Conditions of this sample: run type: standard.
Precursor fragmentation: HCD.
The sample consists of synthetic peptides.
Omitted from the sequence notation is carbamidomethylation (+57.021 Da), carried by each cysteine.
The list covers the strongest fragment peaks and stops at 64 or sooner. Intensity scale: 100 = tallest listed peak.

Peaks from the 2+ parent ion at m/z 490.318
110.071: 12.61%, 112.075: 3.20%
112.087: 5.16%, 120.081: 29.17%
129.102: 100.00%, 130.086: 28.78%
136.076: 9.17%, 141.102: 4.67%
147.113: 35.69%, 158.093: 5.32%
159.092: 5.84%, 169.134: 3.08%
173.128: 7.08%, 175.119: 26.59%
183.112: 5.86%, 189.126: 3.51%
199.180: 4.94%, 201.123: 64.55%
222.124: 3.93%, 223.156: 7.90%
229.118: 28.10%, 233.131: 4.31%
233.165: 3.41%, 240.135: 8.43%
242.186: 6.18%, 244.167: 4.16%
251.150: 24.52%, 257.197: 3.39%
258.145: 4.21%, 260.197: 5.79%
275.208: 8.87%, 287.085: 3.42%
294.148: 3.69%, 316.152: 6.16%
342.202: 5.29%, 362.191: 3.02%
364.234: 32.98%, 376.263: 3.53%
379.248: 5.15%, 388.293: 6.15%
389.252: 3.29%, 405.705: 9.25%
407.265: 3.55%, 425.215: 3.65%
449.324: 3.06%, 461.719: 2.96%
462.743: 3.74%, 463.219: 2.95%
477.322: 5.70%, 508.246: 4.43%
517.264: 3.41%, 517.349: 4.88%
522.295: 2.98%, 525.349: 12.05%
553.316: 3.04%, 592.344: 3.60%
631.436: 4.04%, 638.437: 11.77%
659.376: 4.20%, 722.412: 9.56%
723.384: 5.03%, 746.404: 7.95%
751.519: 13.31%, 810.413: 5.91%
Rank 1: DLLLHLKK
Confidence: 99%
Formula: C46H82N12O11
Explained peaks: 110.07 imm H, 129.10 y1-H2O, 130.09 y1-NH3, 147.11 y1, 201.12 a2, 229.12 b2, 257.20 y2-H2O, 275.21 y2, 342.20 b3, 364.23 internal LLH, 376.26 y6++, 388.29 y3, 525.35 y4, 592.34 b5, 638.44 y5, 751.52 y6